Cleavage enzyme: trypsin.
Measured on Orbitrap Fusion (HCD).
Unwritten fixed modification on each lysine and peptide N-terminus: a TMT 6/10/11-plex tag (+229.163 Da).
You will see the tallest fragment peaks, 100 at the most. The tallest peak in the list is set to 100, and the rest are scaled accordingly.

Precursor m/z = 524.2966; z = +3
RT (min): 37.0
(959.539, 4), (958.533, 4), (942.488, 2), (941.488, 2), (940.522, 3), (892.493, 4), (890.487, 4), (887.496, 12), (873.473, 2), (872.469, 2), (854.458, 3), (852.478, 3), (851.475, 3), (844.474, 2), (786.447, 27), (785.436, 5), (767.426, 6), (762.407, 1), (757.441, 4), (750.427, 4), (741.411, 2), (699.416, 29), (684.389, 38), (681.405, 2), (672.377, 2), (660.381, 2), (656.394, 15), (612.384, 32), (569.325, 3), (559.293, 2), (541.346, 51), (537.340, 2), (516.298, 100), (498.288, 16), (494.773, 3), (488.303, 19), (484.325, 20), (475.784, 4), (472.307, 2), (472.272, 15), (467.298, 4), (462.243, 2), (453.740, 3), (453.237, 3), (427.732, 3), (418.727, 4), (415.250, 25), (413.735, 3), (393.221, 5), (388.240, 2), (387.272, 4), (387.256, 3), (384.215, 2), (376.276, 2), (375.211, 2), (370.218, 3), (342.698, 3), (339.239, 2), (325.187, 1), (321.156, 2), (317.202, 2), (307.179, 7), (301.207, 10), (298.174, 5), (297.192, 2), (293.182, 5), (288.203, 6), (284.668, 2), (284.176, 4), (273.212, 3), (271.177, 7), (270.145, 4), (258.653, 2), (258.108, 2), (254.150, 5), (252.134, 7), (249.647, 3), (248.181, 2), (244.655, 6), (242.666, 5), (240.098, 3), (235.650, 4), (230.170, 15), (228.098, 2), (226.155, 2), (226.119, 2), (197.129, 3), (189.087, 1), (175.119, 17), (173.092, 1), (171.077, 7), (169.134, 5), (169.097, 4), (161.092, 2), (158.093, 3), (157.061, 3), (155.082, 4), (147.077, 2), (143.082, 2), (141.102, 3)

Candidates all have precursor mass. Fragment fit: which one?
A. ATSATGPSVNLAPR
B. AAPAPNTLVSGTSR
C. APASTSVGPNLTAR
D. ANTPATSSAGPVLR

D - ANTPATSSAGPVLR. Ion matches (b and y): 2 for A, 3 for B, 2 for C and 18 for D.

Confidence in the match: 99%
What each peak is:
- b3, 516.298
- y5, 541.346
- b5, 684.389
- y6, 612.384
- y7, 699.416
- y8, 786.447
- b2, 415.250
- y4, 484.325
- a3, 488.303
- y1, 175.119
- b3-H2O, 498.288
- a5, 656.394
- whole tag, 230.170
- y9, 887.496
- b1, 301.207
- int TS-H2O, 171.077
- y5++, 271.177
- int TPA-H2O, 252.134
- y2, 288.203
- b6-H2O, 767.426
- b6, 785.436
- y4++, 242.666
- int GPV, 254.150
- int PV-CO, 169.134
- int PA, 169.097
- y3, 387.272
- int GP, 155.082
- int TPA, 270.145
- y4-NH3, 467.298
- y10 isotope, 959.539
- a6, 757.441
- y10, 958.533
- b7-H2O, 854.458
- int PV, 197.129
- int PA-CO, 141.102
- a1, 273.212
- y10-H2O, 940.522
- a2, 387.256
- y1-NH3, 158.093
- int TS-CO, 161.092
- b8-H2O isotope, 942.488
- b8-H2O, 941.488
- int AGP, 226.119
- y7-H2O, 681.405
- a7, 844.474
- b7 isotope, 873.473
- b7, 872.469
- int TS, 189.087
- int AT, 173.092
- int AGPV, 325.187